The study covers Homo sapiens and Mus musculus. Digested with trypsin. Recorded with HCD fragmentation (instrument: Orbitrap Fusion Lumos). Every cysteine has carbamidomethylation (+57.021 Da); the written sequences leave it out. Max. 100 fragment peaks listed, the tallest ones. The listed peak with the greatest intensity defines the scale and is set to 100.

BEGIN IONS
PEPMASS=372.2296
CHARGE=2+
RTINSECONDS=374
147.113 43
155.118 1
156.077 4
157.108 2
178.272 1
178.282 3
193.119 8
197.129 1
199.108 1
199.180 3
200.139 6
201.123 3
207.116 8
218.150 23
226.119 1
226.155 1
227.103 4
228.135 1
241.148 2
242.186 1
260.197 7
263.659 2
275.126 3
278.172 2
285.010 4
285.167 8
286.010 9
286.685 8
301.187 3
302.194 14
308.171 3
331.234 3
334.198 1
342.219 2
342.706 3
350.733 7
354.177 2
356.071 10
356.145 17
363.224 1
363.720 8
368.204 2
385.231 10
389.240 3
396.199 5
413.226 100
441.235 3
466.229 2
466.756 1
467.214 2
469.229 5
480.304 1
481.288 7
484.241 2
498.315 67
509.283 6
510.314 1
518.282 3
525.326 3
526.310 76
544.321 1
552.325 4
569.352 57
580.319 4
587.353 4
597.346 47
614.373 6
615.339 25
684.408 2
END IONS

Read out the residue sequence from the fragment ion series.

The neutral mass calculated from the precursor m/z 372.2296 and charge 2+ is 742.445 Da.

From the C-terminus, the y series, with water plus one proton (19.018) as its origin:
y1 147.113: +128.095 = K
y2 218.150: +71.037 = A
y3 331.234: +113.084 = L/I
y 587.353: +256.119 = a mass that would fit Q + Q
Difference between MH+ and the last y ion: 156.10 = R

b series read N-terminus first; origin at a proton (1.007):
b 285.167: +284.160 = a gap that could be Q + R
b 413.226: +128.059 = Q
b 526.310: +113.084 = L/I
b 597.346: +71.036 = A
The gap from the last b ion to the whole peptide (MH+, less water) is 128.10, which corresponds to K

b 285.167 plus y 587.353 differs from the neutral mass plus two protons by 128.06 = a gap that could be Q, or A + G

So far the sequence reads R[128.06]QLAK, with masses in place of the unread parts. L stands for leucine or isoleucine, which have the same mass.

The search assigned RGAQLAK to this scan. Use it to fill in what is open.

128.06 = GA (calculated 128.059)
Total: 742.445 Da calculated, 742.445 Da from the precursor.

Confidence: 0.98
Peak labels: b4 at 413.226; b5 at 526.310; a5 at 498.315; a6 at 569.352; b6 at 597.346; y1 at 147.113; y2 at 218.150; a4 at 385.231; precursor-NH3++ at 363.720; b3 at 285.167; b4++ at 207.116; b5-NH3 at 509.283; y2-H2O at 200.139; b4-NH3 at 396.199; b6-NH3 at 580.319; y6 at 587.353; y3 at 331.234; y2-NH3 at 201.123; b5++ at 263.659; precursor-H2O++ at 363.224